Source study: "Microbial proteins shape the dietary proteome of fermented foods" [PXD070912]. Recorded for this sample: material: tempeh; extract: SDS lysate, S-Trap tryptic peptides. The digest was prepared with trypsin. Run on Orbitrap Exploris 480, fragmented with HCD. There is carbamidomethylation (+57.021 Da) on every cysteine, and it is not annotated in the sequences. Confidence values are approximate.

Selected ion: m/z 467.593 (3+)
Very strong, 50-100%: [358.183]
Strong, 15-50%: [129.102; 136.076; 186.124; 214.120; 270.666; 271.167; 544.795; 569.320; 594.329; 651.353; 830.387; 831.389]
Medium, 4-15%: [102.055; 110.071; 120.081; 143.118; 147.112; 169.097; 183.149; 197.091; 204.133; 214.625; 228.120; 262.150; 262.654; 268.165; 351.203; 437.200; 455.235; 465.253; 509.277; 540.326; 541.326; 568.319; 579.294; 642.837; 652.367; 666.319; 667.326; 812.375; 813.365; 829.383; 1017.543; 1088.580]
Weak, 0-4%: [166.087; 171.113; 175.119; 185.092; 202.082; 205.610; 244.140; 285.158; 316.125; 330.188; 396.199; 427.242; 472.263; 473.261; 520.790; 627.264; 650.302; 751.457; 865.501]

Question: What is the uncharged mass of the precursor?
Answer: 1399.757 Da = 3 × (m/z − 1.00728).

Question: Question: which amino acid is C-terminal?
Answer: The residue is phenylalanine (F).

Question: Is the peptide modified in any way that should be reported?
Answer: No modifications to list.

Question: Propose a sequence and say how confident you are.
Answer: VNVAAQRPKPSSF
Confidence in the match: almost certain, 99%

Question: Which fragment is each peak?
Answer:
- 120.08: Imm-F
- 166.09: y1
- 186.12: a2
- 197.09: b2-17
- 214.12: b2
- 427.24: internal AAQR
- 437.20: y4
- 465.25: y8-17(2+)
- 509.28: y9(2+)
- 544.80: y10(2+)
- 594.33: y11(2+)
- 642.84: y12-17(2+)
- 651.35: y12(2+)
- 1017.54: y9
- 1088.58: y10
Further peaks fit a co-eluting peptide: SRNPIYSNNFGK (3+, m/z 466.24): y1 147.11, y2 204.13, b2 244.14, y3 351.20, b3 358.18, b4 455.24, b5 568.32, y6 666.32, y7 829.38